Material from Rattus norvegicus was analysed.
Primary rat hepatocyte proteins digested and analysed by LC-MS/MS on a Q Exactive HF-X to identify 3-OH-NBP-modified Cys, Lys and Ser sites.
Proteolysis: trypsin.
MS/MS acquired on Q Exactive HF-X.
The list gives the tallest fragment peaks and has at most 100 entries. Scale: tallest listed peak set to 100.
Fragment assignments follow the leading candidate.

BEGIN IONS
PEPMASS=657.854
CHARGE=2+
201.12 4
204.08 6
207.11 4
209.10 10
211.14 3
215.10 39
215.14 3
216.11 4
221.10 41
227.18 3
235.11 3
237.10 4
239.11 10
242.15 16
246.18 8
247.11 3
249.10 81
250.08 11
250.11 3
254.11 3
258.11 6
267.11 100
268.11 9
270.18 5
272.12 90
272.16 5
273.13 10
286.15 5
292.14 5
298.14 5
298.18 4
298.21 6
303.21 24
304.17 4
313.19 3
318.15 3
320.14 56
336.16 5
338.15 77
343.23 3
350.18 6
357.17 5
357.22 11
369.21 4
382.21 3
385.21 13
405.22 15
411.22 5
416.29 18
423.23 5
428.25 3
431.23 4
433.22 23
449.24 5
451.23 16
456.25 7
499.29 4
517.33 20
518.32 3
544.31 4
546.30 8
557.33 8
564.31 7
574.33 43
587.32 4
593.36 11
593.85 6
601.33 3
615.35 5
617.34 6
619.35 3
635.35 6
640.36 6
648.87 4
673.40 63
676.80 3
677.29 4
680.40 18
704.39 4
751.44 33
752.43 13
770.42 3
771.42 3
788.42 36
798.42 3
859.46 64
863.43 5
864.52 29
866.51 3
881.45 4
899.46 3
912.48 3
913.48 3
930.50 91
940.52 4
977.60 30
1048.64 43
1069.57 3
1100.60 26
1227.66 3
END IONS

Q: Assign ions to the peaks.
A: 574.33 y5+; 673.40 y6+ +V; 788.42 y7+ +D; 859.46 y8+ +A; 930.50 y9+ +A; 1100.60 y11+ +GL; 215.10 b2+ +DV; 272.12 b3+ +G; 385.21 b4+ +L; 456.25 b5+ +A; 899.46 b10+; 286.15 y2-NH3+; 499.29 y4-H2O+; 770.42 y7-H2O+; 912.48 y9-H2O+; 913.48 y9-NH3+; 254.11 b3-H2O+; 881.45 b10-H2O+; 428.25 a5+; 242.15 int. GLA; 258.11 int. AAD; 270.18 int. VGL; 272.16 int. GTL

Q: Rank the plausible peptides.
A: DVGLAADVGTLQR, 99%

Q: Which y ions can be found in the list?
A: y5, y6, y7, y8, y9 and y11.